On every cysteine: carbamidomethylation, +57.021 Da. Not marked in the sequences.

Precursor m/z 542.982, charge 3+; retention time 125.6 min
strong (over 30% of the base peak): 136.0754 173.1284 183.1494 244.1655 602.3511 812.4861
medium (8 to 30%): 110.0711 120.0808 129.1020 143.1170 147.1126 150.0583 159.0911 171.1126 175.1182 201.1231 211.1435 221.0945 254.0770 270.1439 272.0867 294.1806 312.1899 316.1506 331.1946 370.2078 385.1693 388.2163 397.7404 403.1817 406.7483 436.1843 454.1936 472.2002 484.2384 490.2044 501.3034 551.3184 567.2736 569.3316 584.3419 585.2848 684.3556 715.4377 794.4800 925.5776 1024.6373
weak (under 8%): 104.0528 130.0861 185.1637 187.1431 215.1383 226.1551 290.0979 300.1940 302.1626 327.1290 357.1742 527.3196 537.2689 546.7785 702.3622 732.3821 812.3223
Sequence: SIDSSIVLPLTLGSPK
Confidence in the match: secure
Also possible: none found
Modifications: none
Molecular formula: C73H127N17O24
Theoretical neutral mass: 1625.9240 Da
Matched intensity: 72%
Bonds covered: 13 of 15
Measured neutral mass: 1625.924 Da
Explained peaks: 812.4861 -> y8, 173.1284 -> a2, 602.3511 -> y6, 244.1655 -> y2, 183.1494 -> internal-LP-28, 129.1020 -> y1-18, 406.7483 -> y8^2, 201.1231 -> b2, 585.2848 -> b6-18, 715.4377 -> y7, 388.2163 -> y4, 472.2002 -> b5-18, 385.1693 -> b4-18, 272.0867 -> internal-DSS-18, 794.4800 -> y8-18, 925.5776 -> y9, 211.1435 -> internal-LP, 403.1817 -> b4, 501.3034 -> y5, 312.1899 -> internal-PLT, 397.7404 -> y8-18^2, 171.1126 -> internal-LG, 370.2078 -> y4-18, 143.1170 -> internal-LG-28, 316.1506 -> b3, 331.1946 -> y3, 147.1126 -> y1, 1024.6373 -> y10, 294.1806 -> internal-PLT-18, 569.3316 -> internal-PLTLGS, 584.3419 -> y6-18, 684.3556 -> b7-18, 226.1551 -> y2-18, 300.1940 -> internal-SIV, 702.3622 -> b7, 187.1431 -> internal-LT-28, 215.1383 -> internal-LT, 130.0861 -> y1-17, 290.0979 -> internal-DSS

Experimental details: The sample was prepared from Mus musculus. Sample details: genotype: wild type; material: spleen; extract: integral membrane fraction (carbonate-extracted); time: adult. The proteins had been digested by trypsin.